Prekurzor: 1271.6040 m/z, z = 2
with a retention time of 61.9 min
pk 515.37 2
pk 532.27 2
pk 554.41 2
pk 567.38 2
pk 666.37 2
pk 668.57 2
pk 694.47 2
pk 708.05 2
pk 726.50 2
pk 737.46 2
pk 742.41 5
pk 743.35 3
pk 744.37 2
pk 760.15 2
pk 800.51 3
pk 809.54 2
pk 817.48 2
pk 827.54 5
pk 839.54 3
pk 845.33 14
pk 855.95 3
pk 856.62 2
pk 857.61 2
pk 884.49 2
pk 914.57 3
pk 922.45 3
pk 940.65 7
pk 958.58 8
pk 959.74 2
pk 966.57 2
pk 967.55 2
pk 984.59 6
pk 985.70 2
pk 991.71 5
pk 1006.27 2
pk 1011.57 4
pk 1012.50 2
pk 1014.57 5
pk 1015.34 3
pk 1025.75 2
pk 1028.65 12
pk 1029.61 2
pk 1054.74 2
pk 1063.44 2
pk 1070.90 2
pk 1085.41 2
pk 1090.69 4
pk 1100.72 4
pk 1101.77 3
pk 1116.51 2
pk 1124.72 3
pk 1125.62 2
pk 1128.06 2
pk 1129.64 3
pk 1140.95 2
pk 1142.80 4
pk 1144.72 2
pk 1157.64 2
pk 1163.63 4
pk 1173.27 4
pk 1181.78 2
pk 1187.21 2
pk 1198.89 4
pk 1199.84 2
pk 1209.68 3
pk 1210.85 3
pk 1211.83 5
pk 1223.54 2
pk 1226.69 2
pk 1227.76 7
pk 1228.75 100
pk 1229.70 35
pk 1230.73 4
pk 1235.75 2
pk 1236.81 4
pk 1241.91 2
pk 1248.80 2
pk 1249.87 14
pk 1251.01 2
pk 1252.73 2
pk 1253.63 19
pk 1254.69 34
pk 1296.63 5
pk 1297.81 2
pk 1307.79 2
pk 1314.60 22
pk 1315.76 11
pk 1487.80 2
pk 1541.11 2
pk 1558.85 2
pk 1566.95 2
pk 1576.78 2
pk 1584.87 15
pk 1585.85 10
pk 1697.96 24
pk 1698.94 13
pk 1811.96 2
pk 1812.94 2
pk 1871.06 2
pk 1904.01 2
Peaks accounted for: y(9) at 984.59, y(11) at 1228.75, y(14) at 1487.80, y(15) at 1584.87, y(16) at 1697.96, y(20)++ at 1014.57, y(22)++ at 1100.72, b(10) at 845.33, b(11) at 958.58, b(15) at 1314.60, b(15)-H2O at 1296.63, b(11) isotope at 959.74, y(9) isotope at 985.70, y(11) isotope at 1229.70, b(15)-H2O isotope at 1297.81, b(15) isotope at 1315.76, y(15) isotope at 1585.85, y(16) isotope at 1698.94
Proposed peptides:
* TPSGGDTGGDLPSGDPFPTRPSVEAK	90%
Modifications: none | Theoretical neutral mass: 2541.1983 Da | Precursor error: -1.9 ppm | Bonds covered: 7 of 25 | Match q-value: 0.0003 | Species: Myxococcus xanthus | Observed mass: 2541.193 Da | Order not shown by the fragments: T1-G4, G5-D6, T7-D10, S13-D15, P16-F17, P18-K26

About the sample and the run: The sample originates from Myxococcus xanthus DK 1622. The sample: strain: DK1622; material: colony cells from interaction zone; medium: CTT agar (1.5%); pairing: wild type with wild type (non-boundary); genotype: wild type. Cleaved with trypsin. Mass spectrometer LTQ Orbitrap Velos, fragmentation CID. MS2 resolution: low (0.5 m/z tolerance).